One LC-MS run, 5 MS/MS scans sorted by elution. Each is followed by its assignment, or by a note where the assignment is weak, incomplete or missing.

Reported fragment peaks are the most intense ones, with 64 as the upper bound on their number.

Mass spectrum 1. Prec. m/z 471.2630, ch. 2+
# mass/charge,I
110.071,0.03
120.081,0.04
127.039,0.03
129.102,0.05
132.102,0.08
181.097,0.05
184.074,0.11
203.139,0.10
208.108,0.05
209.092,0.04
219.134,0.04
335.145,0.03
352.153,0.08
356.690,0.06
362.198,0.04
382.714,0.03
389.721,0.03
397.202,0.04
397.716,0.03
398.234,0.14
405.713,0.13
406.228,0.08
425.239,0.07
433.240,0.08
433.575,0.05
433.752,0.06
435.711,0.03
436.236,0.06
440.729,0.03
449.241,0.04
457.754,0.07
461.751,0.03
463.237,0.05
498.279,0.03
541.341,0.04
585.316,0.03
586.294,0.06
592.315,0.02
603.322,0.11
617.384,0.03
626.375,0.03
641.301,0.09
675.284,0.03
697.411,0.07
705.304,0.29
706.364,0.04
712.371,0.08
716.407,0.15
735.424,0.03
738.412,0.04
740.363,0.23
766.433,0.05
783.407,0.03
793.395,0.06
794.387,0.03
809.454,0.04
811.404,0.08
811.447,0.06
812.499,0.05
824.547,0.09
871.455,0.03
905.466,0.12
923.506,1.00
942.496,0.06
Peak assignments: y1 132.102, y2 219.134, y5 603.322, y6 716.407, b6²⁺ 362.198, b7²⁺ 405.713, y5-H2O 585.316, y5-NH3 586.294, b2-H2O 208.108, b2-NH3 209.092, b5-NH3 592.315, b6-NH3 706.364, b7-NH3 793.395, b7-NH3²⁺ 397.202, int. LNRN 498.279
Assignment: QPLNRNSL
Confidence: 0.85
PTMs: none | Formula: C39H68N14O13 | Calculated monoisotopic mass: 940.5090 Da | Explained intensity: 18% | Backbone bonds with an ion: 4 of 7 | Order taken from the database: Q1-P2, N4-N6

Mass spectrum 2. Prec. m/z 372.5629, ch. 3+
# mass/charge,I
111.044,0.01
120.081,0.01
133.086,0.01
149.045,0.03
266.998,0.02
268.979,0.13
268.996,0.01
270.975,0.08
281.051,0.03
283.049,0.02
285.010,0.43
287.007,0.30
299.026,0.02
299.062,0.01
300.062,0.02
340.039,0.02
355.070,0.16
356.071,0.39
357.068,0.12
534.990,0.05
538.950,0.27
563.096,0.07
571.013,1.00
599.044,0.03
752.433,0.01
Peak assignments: none
Assignment: unidentified

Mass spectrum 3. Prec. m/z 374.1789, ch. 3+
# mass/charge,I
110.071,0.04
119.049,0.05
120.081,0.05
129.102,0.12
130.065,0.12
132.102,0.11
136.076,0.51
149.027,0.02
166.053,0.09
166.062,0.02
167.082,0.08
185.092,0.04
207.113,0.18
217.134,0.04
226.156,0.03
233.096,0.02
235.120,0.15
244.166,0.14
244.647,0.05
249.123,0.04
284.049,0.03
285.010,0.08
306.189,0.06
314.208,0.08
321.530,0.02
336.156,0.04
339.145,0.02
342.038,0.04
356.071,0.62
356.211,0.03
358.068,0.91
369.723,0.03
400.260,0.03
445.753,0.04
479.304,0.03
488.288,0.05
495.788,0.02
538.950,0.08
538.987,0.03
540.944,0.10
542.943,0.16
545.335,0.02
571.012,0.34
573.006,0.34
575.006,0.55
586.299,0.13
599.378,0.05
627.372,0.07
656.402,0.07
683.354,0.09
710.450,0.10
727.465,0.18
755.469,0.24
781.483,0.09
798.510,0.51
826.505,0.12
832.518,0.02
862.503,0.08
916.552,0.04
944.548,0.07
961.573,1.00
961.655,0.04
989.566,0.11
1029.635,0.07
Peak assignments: none
Assignment: no reliable match

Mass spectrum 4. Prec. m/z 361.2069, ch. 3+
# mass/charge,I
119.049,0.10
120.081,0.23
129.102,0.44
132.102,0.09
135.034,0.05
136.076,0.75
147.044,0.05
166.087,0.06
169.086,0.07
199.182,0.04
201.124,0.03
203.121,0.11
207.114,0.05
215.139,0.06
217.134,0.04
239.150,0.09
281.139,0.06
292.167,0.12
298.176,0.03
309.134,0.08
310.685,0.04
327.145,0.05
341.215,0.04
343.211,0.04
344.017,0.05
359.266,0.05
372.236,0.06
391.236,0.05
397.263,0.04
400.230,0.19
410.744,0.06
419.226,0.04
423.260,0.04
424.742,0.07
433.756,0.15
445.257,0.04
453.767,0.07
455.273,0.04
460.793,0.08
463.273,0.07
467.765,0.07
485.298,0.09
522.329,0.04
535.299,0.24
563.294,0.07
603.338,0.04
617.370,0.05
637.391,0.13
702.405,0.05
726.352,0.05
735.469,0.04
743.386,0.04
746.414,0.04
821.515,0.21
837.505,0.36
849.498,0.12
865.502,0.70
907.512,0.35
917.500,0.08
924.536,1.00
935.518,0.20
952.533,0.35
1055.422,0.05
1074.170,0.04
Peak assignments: none
Assignment: none found

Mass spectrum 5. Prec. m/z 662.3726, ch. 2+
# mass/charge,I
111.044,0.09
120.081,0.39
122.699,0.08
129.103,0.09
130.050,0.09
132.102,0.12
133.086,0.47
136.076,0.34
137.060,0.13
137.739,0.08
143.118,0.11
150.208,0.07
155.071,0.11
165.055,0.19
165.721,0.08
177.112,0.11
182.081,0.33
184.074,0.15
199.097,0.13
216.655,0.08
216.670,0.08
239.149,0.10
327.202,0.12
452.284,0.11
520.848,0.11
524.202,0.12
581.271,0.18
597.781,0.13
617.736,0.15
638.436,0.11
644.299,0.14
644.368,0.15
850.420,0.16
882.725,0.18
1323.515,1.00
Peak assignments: none
Assignment: no peptide assigned

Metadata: Sample organism: Homo sapiens. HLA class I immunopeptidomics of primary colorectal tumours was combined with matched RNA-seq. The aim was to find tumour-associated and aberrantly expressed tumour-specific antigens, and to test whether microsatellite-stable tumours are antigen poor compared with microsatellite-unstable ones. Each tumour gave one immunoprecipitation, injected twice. Conditions of this sample: material: primary tumor tissue (colon); clinical group: colorectal adenocarcinoma; extract: HLA class I peptides (W6/32 immunoprecipitation). The experiment did not involve protease digestion of the sample. Instrument for these spectra: Orbitrap Ascend.